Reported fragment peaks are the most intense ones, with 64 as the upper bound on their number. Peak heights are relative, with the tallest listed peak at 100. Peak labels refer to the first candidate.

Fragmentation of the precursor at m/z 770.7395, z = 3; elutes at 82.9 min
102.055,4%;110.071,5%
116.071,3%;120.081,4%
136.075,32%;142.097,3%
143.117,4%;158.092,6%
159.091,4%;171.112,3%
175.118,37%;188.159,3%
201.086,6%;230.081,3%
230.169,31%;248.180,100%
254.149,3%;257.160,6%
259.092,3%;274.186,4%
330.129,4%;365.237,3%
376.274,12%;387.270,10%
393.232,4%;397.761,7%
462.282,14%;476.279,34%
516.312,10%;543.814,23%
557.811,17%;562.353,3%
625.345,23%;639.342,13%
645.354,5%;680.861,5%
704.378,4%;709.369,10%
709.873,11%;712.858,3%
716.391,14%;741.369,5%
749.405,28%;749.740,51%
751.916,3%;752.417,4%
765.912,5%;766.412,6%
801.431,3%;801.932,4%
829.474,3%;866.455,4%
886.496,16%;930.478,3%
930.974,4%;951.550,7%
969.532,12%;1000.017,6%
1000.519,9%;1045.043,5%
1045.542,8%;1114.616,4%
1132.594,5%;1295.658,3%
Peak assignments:
| m/z | ion |
|---|---|
| 102.055 | Imm-E |
| 136.075 | Imm-Y |
| 158.092 | y1-NH3 |
| 175.118 | y1 |
| 230.169 | cleaved tag |
| 257.160 | y2-NH3 |
| 274.186 | y2 |
| 330.129 | int AEE |
| 387.270 | y3 |
| 516.312 | y4 |
| 645.354 | y5 |
| 716.391 | y6 |
| 829.474 | y7 |
| 886.496 | y8 |
| 969.532 | y9-CH4SO |
| 1132.594 | y10-CH4SO |
| 1295.658 | y11-CH4SO |
Candidate peptides:
1. TK[+229.1629]YSLEYYM[+15.9949]GLAEELVR (highly likely)
Modified residues: a TMT 6/10/11-plex tag on K2 and oxidation on M9 | Monoisotopic mass: 2309.1816 Da | Precursor mass error: +6.5 ppm | Intensity explained: 29% | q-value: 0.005 | Precursor neutral mass: 2309.197 Da

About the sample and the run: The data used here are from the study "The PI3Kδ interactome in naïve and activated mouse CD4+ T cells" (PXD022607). The biological material was derived from Mus musculus. Recorded for this sample: material: CD4+ T cell blasts; extract: streptavidin affinity purification; mixed: p110δ-AviTag vs control pull-down, unstimulated vs TCR-stimulated. Proteins were digested with trypsin. Precursors were fragmented using HCD; instrument: Q Exactive Plus.